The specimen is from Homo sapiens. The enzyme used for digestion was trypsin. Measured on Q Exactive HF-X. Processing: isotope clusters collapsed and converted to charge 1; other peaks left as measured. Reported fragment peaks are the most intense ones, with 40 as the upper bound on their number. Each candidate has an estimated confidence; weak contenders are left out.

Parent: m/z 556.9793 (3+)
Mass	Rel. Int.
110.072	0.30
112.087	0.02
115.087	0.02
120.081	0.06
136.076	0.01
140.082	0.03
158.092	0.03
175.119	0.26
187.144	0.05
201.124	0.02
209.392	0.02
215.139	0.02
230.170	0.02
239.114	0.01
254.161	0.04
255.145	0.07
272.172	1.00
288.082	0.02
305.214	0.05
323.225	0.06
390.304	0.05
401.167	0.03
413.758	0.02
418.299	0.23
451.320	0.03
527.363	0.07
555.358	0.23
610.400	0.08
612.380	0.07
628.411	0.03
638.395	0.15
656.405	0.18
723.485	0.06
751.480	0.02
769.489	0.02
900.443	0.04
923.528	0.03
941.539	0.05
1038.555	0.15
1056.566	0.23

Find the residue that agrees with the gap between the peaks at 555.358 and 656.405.
gap=101.047; residue=threonine (T); residue mass=101.048

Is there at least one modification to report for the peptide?
Affirmative: a TMTpro tag on the N-terminus and deamidation on N7.

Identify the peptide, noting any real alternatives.
(tmtpro)-LHTLGDN(deam)LLDPR (very strong, 98%)

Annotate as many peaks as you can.
110.072 -> imm. H, 112.087 -> imm. R-NH3, 158.092 -> y1-NH3, 175.119 -> y1, 187.144 -> internal-TL-CO, 215.139 -> internal-TL, 239.114 -> internal-HT, 254.161 -> y2-H2O, 255.145 -> y2-NH3, 272.172 -> y2, 288.082 -> internal-GDN(deam), 305.214 -> intact tag, 390.304 -> a1, 401.167 -> internal-LGDN(deam), 413.758 -> b5^2, 418.299 -> b1, 527.363 -> a2, 555.358 -> b2, 628.411 -> a3, 638.395 -> b3-H2O, 656.405 -> b3, 751.480 -> b4-H2O, 769.489 -> b4, 900.443 -> y8, 923.528 -> b6-H2O, 941.539 -> b6, 1038.555 -> b7-H2O, 1056.566 -> b7

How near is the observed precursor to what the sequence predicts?
The expected m/z is 556.9795, making the error -0.4 ppm.

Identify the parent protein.
Laminin subunit beta-2 (LAMB2, P55268), residues 252 to 263.

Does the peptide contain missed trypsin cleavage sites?
None.